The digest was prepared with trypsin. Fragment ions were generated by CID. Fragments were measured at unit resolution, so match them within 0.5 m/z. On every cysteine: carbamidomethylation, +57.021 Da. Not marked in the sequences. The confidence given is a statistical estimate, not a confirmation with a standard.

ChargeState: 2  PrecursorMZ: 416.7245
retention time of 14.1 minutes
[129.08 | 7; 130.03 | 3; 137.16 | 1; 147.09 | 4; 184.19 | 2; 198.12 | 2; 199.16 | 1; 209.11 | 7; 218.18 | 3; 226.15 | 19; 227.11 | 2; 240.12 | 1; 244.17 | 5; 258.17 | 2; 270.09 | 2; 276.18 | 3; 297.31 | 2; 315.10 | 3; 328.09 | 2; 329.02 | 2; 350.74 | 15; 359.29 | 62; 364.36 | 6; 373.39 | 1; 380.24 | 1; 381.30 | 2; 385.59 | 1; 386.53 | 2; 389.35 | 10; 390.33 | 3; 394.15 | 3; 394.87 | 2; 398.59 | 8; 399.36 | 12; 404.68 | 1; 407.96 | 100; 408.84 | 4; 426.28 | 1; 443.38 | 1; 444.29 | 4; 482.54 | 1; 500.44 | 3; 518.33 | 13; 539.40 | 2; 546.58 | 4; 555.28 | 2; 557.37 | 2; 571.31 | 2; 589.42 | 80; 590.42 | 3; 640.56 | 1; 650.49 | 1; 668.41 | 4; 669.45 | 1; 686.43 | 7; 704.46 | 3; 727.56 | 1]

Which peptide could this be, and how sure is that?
{"DKAEIEK": "firm"}

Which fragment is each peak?
129.08 y1-H2O | 147.09 y1 | 226.15 b2-H2O | 244.17 b2 | 258.17 y2-H2O | 276.18 y2 | 315.10 b3 | 359.29 y6 2+ | 389.35 y3 | 390.33 y3 M+1 | 407.96 prec-H2O 2+ | 444.29 b4 | 518.33 y4 | 557.37 b5 | 571.31 y5-H2O | 589.42 y5 | 590.42 y5 M+1 | 668.41 b6-H2O | 686.43 b6

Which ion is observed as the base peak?
The peak at m/z 407.96 is assigned to prec-H2O 2+, which represents the whole peptide after loss of water.

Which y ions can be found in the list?
y1, y2, y3, y4, y5 and y6.